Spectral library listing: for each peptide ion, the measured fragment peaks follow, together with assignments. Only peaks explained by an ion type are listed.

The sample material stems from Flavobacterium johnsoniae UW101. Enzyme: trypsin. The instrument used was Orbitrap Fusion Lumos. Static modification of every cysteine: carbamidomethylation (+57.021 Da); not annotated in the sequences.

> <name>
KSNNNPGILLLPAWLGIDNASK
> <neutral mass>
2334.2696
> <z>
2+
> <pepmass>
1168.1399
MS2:
217.115 : 0.09 <y2-NH3>
234.144 : 0.10 <y2>
305.182 : 0.11 <y3>
381.250 : 0.17 <int(PGIL)>
419.225 : 0.14 <y4>
468.259 : 0.11 <int(LPAW)>
525.283 : 0.13 <int(PAWLG)>
534.253 : 0.16 <y5>
541.234 : 0.18 <b5-NH3>
558.263 : 0.15 <b5>
704.359 : 0.47 <y7>
817.439 : 0.20 <y8>
825.419 : 0.16 <b8>
938.507 : 0.19 <b9>
1003.524 : 0.22 <y9>
1051.590 : 0.19 <b10>
1147.642 : 0.16 <b11-NH3>
1154.580 : 0.13 <y11-NH3>
1164.674 : 0.33 <b11>
1171.610 : 1.00 <y11>
1284.698 : 0.22 <y12>
1397.772 : 0.17 <y13>
1510.867 : 0.16 <y14>
1778.024 : 0.18 <y17>
Confidence: confident

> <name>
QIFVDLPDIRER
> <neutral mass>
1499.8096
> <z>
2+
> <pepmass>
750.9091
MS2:
175.118 : 0.20 <y1>
214.154 : 0.53 <a2>
219.148 : 0.04 <int(FV-CO)>
224.139 : 0.11 <b2-H2O>
225.124 : 0.02 <b2-NH3>
242.149 : 0.30 <b2>
247.143 : 0.02 <int(FV)>
261.158 : 0.03 <int(IF)>
286.151 : 0.02 <y2-H2O>
304.161 : 0.06 <y2>
362.170 : 0.16 <int(FVD)>
371.207 : 0.10 <b3-H2O>
372.191 : 0.12 <b3-NH3>
384.703 : 0.03 <y6-NH3++>
389.218 : 0.15 <b3>
393.216 : 0.10 <y6++>
399.233 : 0.03 <int(IRE)>
441.247 : 0.02 <y7-NH3++>
443.233 : 0.02 <y3-NH3>
449.758 : 0.82 <y7++>
460.260 : 0.02 <y3>
470.273 : 0.04 <b4-H2O>
471.260 : 0.06 <b4-NH3>
475.253 : 0.03 <int(IFVD)>
507.272 : 0.04 <y8++>
555.335 : 0.03 <y4-H2O>
556.318 : 0.12 <y4-NH3>
573.345 : 0.45 <y4>
585.302 : 0.17 <b5-H2O>
586.292 : 0.09 <b5-NH3>
603.312 : 0.10 <b5>
611.313 : 0.04 <int(PDIRE)>
630.339 : 0.13 <y10++>
671.346 : 0.02 <y5-NH3>
686.880 : 0.04 <y11++>
688.374 : 0.04 <y5>
698.387 : 0.02 <b6-H2O>
716.392 : 0.04 <b6>
741.904 : 0.37 <precursor-H2O++>
742.401 : 1.00 <precursor-NH3++>
767.412 : 0.07 <y6-H2O>
768.399 : 0.23 <y6-NH3>
785.424 : 0.29 <y6>
880.497 : 0.06 <y7-H2O>
881.484 : 0.16 <y7-NH3>
898.507 : 0.36 <y7>
910.466 : 0.04 <b8-H2O>
928.471 : 0.03 <b8>
995.523 : 0.05 <y8-H2O>
996.510 : 0.15 <y8-NH3>
1013.533 : 0.16 <y8>
1094.593 : 0.03 <y9-H2O>
1095.576 : 0.08 <y9-NH3>
1112.602 : 0.10 <y9>
1197.651 : 0.02 <b10>
1241.656 : 0.05 <y10-H2O>
1242.644 : 0.15 <y10-NH3>
1259.667 : 0.20 <y10>
1308.691 : 0.02 <b11-H2O>
1309.685 : 0.02 <b11-NH3>
1326.696 : 0.07 <b11>
1327.697 : 0.07 <b11 isotope>
Confidence: confident

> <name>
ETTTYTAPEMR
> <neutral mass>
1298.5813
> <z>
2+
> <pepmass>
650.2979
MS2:
136.075 : 0.08 <Imm-Y>
175.119 : 0.07 <y1>
203.103 : 0.12 <a2>
213.087 : 0.12 <b2-H2O>
227.103 : 0.02 <int(PE)>
231.098 : 0.07 <b2>
237.123 : 0.06 <int(TY-CO)>
247.108 : 0.02 <int(TY-H2O)>
265.118 : 0.04 <int(TY)>
289.133 : 0.02 <y2-NH3>
302.150 : 0.01 <y5++>
306.160 : 0.20 <y2>
314.135 : 0.10 <b3-H2O>
332.146 : 0.01 <b3>
348.156 : 0.04 <int(TTY-H2O)>
358.143 : 0.02 <int(PEM)>
366.167 : 0.01 <int(TTY)>
415.183 : 0.10 <b4-H2O>
425.200 : 0.01 <y7-H2O++>
435.203 : 0.01 <y3>
475.724 : 0.02 <y8-H2O++>
515.229 : 0.09 <y4-NH3>
532.255 : 0.47 <y4>
578.246 : 0.01 <b5-H2O>
586.267 : 0.02 <y5-NH3>
603.292 : 0.39 <y5>
679.293 : 0.02 <b6-H2O>
686.328 : 0.02 <y6-H2O>
687.318 : 0.01 <y6-NH3>
704.339 : 1.00 <y6>
849.392 : 0.06 <y7-H2O>
867.403 : 0.71 <y7>
950.440 : 0.04 <y8-H2O>
968.450 : 0.37 <y8>
1051.487 : 0.02 <y9-H2O>
1069.497 : 0.26 <y9>
1170.545 : 0.01 <y10>
Confidence: confident

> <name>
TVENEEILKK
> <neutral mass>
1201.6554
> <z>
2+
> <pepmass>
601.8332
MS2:
129.102 : 0.29 <y1-H2O>
130.086 : 0.05 <y1-NH3>
147.112 : 0.15 <y1>
173.128 : 1.00 <a2>
201.123 : 0.33 <b2>
275.207 : 0.11 <y2>
388.290 : 0.08 <y3>
486.220 : 0.08 <int(NEEI)>
492.771 : 0.09 <y8-H2O++>
501.778 : 0.07 <y8++>
873.500 : 0.15 <y7>
984.534 : 0.08 <y8-H2O>
985.519 : 0.09 <y8-NH3>
1002.543 : 0.47 <y8>
Confidence: confident